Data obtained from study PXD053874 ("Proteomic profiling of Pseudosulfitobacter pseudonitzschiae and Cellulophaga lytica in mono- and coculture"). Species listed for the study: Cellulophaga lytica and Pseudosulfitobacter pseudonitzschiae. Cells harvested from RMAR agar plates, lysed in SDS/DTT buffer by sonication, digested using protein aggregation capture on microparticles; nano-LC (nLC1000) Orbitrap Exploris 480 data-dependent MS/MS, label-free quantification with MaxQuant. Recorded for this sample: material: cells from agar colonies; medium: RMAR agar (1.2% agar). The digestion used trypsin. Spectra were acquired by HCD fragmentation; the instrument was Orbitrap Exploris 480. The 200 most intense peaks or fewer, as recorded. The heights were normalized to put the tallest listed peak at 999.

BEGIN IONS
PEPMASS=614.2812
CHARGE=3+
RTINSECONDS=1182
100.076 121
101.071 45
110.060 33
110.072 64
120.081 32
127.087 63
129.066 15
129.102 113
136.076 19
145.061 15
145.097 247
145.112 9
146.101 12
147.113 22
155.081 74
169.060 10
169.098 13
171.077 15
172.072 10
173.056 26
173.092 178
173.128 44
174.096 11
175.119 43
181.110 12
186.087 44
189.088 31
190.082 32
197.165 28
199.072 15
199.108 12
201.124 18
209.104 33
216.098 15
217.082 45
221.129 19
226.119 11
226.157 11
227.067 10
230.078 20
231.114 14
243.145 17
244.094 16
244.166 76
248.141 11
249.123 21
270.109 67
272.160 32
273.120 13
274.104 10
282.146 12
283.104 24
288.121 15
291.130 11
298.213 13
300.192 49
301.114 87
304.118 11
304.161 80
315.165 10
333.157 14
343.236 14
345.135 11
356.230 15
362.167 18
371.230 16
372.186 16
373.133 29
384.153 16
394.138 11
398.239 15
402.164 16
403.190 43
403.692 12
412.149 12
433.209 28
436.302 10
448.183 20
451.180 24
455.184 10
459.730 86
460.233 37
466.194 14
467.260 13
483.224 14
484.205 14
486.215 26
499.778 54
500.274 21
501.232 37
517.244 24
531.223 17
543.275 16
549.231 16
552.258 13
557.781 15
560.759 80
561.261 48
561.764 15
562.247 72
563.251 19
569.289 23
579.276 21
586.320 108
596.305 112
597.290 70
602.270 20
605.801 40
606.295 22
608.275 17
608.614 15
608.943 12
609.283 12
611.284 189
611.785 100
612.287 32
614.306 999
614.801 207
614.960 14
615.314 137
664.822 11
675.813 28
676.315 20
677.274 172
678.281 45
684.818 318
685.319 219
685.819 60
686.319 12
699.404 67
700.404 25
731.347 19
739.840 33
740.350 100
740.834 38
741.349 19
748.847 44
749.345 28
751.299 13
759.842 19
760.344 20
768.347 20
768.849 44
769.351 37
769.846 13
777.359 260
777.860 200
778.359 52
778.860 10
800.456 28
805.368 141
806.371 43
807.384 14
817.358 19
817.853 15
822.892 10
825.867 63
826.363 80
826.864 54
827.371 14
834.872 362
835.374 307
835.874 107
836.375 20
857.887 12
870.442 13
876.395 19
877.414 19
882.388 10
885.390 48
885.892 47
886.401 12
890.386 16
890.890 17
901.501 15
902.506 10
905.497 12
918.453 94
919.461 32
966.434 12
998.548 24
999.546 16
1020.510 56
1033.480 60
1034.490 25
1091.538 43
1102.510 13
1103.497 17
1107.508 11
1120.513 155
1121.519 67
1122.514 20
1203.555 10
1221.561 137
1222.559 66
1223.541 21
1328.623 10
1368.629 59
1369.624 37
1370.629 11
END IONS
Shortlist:
1) ATDGQFTSDIKDEEER: 0.99
Elemental formula: C75H117N21O33; Monoisotopic mass: 1839.8123 Da; Mass error: +5.2 ppm; Explained intensity: 59%; Cleavages seen: 15 of 15; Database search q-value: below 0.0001; Observed mass: 1839.822 Da
Labelled peaks:
* 834.872 = y14 2+
* 684.818 = y11 2+
* 835.374 = y14 2+ 13C
* 777.359 = y13 2+
* 145.097 = a2
* 685.319 = y11 2+ 13C
* 777.860 = y13 2+ 13C
* 611.284 = y10 2+
* 173.092 = b2
* 677.274 = y5
* 1120.513 = y9
* 805.368 = y6
* 1221.561 = y10
* 835.874 = y14 2+ 13C2
* 611.785 = y10 2+ 13C
* 918.453 = y7
* 301.114 = DGQ internal
* 459.730 = y7 2+
* 304.161 = y2
* 826.363 = y14-NH3 2+
* 560.759 = y9 2+
* 155.081 = b2-H2O
* 562.247 = y4
* 1121.519 = y9 13C
* 270.109 = b3-H2O
* 1222.559 = y10 13C
* 825.867 = y14-H2O 2+
* 1033.480 = y8
* 685.819 = y11 2+ 13C2
* 1368.629 = y11
* 826.864 = y14-NH3 2+ 13C
* 778.359 = y13 2+ 13C2
* 561.261 = y9 2+ 13C
* 885.390 = y15 2+
* 885.892 = y15 2+ 13C
* 101.071 = imm(Q)
* 678.281 = y5 13C
* 217.082 = TD internal
* 768.849 = y13-NH3 2+
* 186.087 = GQ internal
* 748.847 = y12 2+
* 403.190 = y6 2+
* 175.119 = y1
* 806.371 = y6 13C
* 460.233 = y7 2+ 13C
* 1369.624 = y11 13C
* 769.351 = y13-NH3 2+ 13C
* 739.840 = y12-H2O 2+
* 612.287 = y10 2+ 13C2
* 120.081 = imm(F)
* 919.461 = y7 13C
* 189.088 = TS internal
* 749.345 = y12 2+ 13C
* 675.813 = y11-H2O 2+
* 433.209 = y3
* 173.056 = DG internal
* 1034.490 = y8 13C
* 517.244 = y8 2+
* 451.180 = FTSD internal
* 249.123 = FT internal
* 836.375 = y14 2+ 13C3
* 1122.514 = y9 13C2
* 768.347 = y13-H2O 2+
* 448.183 = DGQF internal
* 676.315 = y11-H2O 2+ 13C
* 221.129 = FT-CO internal
* 876.395 = y15-H2O 2+
* 563.251 = y4 13C
* 608.275 = precursor-H2O 3+
* 402.164 = TDGQ internal
* 171.077 = TS-H2O internal
* 199.072 = TD-H2O internal
* 288.121 = b3
* 561.764 = y9 2+ 13C2
* 608.614 = precursor-H2O 3+ 13C
* 145.061 = DG-CO internal
* 827.371 = y14-NH3 2+ 13C2
* 333.157 = GQF internal
* 231.114 = FT-H2O internal
* 769.846 = y13-NH3 2+ 13C2
* 1102.510 = y9-H2O
* 608.943 = precursor-H2O 3+ 13C2
* 609.283 = precursor-H2O 3+ 13C3
* 686.319 = y11 2+ 13C3
* 403.692 = y6 2+ 13C
* 146.101 = a2 13C
* 1370.629 = y11 13C2
* 174.096 = b2 13C
* 778.860 = y13 2+ 13C3
* 455.184 = b5-H2O
* 1203.555 = y10-H2O
* 274.104 = TDG internal